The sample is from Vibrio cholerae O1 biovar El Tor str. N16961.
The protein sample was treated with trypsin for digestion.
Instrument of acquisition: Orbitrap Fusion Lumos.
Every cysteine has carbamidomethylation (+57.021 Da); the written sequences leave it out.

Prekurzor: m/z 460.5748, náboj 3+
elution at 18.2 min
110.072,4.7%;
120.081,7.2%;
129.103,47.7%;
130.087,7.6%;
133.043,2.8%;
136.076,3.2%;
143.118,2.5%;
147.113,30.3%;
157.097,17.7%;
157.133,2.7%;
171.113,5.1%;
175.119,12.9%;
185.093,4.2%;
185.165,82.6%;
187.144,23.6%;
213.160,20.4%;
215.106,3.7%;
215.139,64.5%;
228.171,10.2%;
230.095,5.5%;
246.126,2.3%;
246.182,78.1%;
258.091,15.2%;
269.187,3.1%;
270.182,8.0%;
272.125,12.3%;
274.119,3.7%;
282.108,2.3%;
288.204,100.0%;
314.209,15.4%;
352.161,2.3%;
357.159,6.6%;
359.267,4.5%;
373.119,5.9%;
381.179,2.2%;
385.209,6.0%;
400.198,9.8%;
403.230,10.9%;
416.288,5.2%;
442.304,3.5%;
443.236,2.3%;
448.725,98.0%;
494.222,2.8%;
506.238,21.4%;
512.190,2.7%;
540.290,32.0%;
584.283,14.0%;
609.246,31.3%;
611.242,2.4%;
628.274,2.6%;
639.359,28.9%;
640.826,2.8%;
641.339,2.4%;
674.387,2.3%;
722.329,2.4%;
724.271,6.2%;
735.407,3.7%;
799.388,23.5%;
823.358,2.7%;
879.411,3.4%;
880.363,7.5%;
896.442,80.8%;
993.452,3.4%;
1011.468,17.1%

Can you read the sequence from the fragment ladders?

Charge 3+ and m/z 460.5748 put the neutral mass of the precursor at 1378.703 Da.

For the y series, read from the C-terminus and start from water plus a proton (19.018):
y1 175.119: +156.101 = R
y2 288.204: +113.085 = L/I
y3 403.230: +115.026 = D
y4 540.290: +137.060 = H
y5 639.359: +99.069 = V
y6 799.388: +160.029 = C(+57.02)
y7 896.442: +97.054 = P
y8 1011.468: +115.026 = D
Remaining mass between the last y ion and MH+: 368.24 = a stretch of undetermined residues

From a start of one proton (1.007), the b ions read from the N-terminal end:
b2 213.160: +212.153 = a gap that fits L/I + V (order open)
b3 270.182: +57.022 = G

Given the precursor mass, the b ion at 270.182 and the y ion at 1011.468 break bonds that are 99.07 apart: V

Partial sequence: [212.153 Da]GVDPCVHDLR. Each L may be isoleucine.

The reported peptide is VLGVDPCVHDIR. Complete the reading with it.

Gap 212.153 -> VL (212.152)
Peptide mass: 1378.703 Da (calculated).

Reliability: very strong, 99%
Interpreted peaks: immonium H (110.072), internal GV-CO (129.103), immonium C(cam) (133.043), internal LG-CO (143.118), internal GV (157.097), internal LG (171.113), y1 (175.119), a2 (185.165), b2 (213.160), internal PC-CO (230.095), internal PC (258.091), b3 (270.182), internal GVD (272.125), y2 (288.204), internal VHD (352.161), internal PCV (357.159), internal DPC (373.119), internal LGVD (385.209), y6^2 (400.198), y3 (403.230), y7^2 (448.725), internal PCVH (494.222), y8^2 (506.238), internal CVHD (512.190), y4 (540.290), y10^2 (584.283), internal PCVHD (609.246), y5 (639.359), y11^2 (640.826), internal PCVHDI (722.329), y6 (799.388), y7-NH3 (879.411), y7 (896.442), y8-H2O (993.452), y8 (1011.468)